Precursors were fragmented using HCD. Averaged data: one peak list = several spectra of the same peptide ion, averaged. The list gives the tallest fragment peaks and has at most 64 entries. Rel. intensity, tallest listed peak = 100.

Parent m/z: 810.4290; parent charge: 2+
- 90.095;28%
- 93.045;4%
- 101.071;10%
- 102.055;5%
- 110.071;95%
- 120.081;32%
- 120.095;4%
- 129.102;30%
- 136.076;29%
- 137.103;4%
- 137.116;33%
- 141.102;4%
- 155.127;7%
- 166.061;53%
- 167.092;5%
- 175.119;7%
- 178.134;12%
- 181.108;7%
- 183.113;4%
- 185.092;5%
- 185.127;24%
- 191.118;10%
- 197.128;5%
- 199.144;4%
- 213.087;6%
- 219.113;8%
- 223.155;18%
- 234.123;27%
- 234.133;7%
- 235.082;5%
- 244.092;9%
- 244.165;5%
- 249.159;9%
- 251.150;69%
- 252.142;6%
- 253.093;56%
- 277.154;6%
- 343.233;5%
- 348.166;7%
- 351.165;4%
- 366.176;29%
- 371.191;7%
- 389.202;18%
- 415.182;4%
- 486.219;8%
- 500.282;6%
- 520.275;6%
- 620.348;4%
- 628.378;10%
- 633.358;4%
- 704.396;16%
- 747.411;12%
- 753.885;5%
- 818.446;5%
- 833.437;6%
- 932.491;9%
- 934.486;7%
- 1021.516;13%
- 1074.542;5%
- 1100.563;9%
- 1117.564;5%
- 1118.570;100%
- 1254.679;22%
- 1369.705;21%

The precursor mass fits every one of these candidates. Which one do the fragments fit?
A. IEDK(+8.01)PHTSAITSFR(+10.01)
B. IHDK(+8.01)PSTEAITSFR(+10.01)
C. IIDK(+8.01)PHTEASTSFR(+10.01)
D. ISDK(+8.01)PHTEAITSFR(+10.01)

Choose B, IHDK(+8.01)PSTEAITSFR(+10.01). Match counts for b and y ions: 6 for A, 13 for B, 4 for C and 8 for D.

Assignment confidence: 0.99
Identified fragments:
185.127: y1
520.275: y4
633.358: y5
704.396: y6
833.437: y7
934.486: y8
1021.516: y9
1118.570: y10
1254.679: y11
1369.705: y12
753.885: y13(2+)
251.150: b2
366.176: b3
348.166: b3-H2O
223.155: a2
185.092: internal PS
252.142: internal DK(+8.01)
253.093: internal HD
389.202: internal HDK(+8.01)
415.182: internal PSTE
486.219: internal PSTEA
102.055: imm E
110.071: imm H
120.081: imm F